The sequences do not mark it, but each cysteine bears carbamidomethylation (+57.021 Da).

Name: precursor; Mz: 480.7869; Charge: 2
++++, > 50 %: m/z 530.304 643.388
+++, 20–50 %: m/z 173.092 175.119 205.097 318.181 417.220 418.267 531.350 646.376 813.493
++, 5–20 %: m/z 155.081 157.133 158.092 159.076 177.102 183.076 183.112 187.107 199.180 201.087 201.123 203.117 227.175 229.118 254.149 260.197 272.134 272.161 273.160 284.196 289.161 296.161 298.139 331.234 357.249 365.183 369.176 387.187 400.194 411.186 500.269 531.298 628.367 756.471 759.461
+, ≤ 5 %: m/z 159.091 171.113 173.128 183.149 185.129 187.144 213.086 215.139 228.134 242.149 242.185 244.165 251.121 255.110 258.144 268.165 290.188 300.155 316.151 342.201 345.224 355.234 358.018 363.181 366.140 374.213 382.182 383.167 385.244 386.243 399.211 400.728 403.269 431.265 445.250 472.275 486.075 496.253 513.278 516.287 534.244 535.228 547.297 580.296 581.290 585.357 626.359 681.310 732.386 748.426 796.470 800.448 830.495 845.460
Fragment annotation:
643.388	y5
530.304	y4
813.493	y7
417.220	y3
205.097	b2
175.119	y1
318.181	b3
756.471	y6
199.180	int. IL-CO
177.102	a2
289.161	y2
272.134	y2-NH3
227.175	int. IL
400.194	y3-NH3
284.196	int. GIL
158.092	y1-NH3
626.359	y5-NH3
513.278	y4-NH3
242.149	int. LQ
290.188	a3
399.211	y3-H2O
171.113	int. GI
403.269	a4
796.470	y7-NH3
472.275	prec-NH3²⁺
431.265	b4
355.234	int. LLQ
First choice: FGILLQNR - high
Error: +4.2 ppm | Matched intensity: 48% | Measured neutral mass: 959.559 Da
Probable co-eluting peptide: EALDLSALK (2+), giving b2 201.087, y2 260.197, y3 331.234, y4 418.267, y5 531.350, y6 646.376, y7 759.461, y8 830.495

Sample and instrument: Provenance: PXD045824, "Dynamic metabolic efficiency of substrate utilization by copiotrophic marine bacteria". The study covers Alteromonas macleodii and Ruegeria pomeroyi DSS-3. Enzyme: trypsin. Acquisition was done on Orbitrap Fusion.